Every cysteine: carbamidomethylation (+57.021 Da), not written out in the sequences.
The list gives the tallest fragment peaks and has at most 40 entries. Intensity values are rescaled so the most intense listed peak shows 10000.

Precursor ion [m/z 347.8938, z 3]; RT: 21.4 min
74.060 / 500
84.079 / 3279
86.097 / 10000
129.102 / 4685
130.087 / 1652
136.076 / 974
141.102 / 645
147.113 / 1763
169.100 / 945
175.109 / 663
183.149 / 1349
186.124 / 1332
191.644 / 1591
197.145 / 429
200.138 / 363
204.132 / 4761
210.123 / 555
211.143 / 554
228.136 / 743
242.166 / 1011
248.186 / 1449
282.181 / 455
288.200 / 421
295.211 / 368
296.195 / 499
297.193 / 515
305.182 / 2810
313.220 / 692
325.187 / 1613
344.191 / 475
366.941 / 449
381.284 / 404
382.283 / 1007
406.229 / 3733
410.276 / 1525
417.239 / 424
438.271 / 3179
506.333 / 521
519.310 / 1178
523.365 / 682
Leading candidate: IKAPIITTGK
Estimated confidence: 0.99
Modified residues: none | Elemental formula: C48H88N12O13 | Error: +0.2 ppm | Matched intensity: 68% | Backbone bonds with an ion: 7 of 9 | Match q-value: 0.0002 | Protein's organism: Streptococcus pneumoniae
Peak identities: 74.06 = y1++, 86.10 = imm. L/I, 129.10 = y1-H2O, 130.09 = y1-NH3, 147.11 = y1, 183.15 = internal-PI-CO, 186.12 = y2-H2O, 200.14 = internal-KA, 204.13 = y2, 211.14 = internal-PI, 282.18 = internal-API, 295.21 = b3-H2O, 296.20 = b3-NH3, 297.19 = internal-KAP, 305.18 = y3, 313.22 = b3, 382.28 = a4, 406.23 = y4, 410.28 = b4, 506.33 = b5-NH3, 519.31 = y5, 523.37 = b5

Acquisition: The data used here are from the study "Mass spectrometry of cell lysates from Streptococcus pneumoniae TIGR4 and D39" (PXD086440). Organisms in this study: Streptococcus pneumoniae TIGR4 and Streptococcus pneumoniae D39. Conditions of this sample: strain: TIGR4; genotype: wild type; material: cell lysate; extract: size-exclusion fractions 4-5, >10 kDa, SDS-PAGE band. Enzyme used for proteolysis: trypsin. The instrument was Q Exactive HF.